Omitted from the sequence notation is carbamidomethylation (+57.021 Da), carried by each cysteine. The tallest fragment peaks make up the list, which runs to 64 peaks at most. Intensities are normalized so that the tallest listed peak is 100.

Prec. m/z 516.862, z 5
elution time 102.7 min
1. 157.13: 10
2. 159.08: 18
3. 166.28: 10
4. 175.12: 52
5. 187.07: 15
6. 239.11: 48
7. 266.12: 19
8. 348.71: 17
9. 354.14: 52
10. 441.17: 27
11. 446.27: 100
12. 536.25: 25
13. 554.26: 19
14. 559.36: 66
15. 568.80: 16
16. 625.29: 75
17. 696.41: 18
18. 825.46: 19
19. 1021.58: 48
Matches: {"THDSIALGEDGPTHQPVEHIASLR": "strong, 90%"}
Mods: none
Explained intensity: 94%
Bonds covered: 11 of 23
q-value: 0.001
Observed mass: 2579.274 Da
Termini: one end was not made by the enzyme
Residues whose order the peaks leave open: T1-H2, L7-Q15, P16-V17, A21-L23
Marked peaks:
1. 157.13: 10 unknown
2. 159.08: 18 AS internal
3. 166.28: 10 unknown
4. 175.12: 52 y1+
5. 187.07: 15 GE internal
6. 239.11: 48 b2+
7. 266.12: 19 HQ internal
8. 348.71: 17 y6++
9. 354.14: 52 b3+
10. 441.17: 27 b4+
11. 446.27: 100 y4+
12. 536.25: 25 b5-H2O+
13. 554.26: 19 b5+
14. 559.36: 66 y5+
15. 568.80: 16 unknown
16. 625.29: 75 b6+
17. 696.41: 18 y6+
18. 825.46: 19 y7+
19. 1021.58: 48 y9+

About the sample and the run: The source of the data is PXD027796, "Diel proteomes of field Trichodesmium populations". Sample conditions: organism: Trichodesmium; material: colonies of mixed morphology; setting: open ocean surface, subtropical Atlantic; extract: SDS protein extract, tryptic digest. Digestion of the proteins employed trypsin. The measurements were made on Q Exactive HF.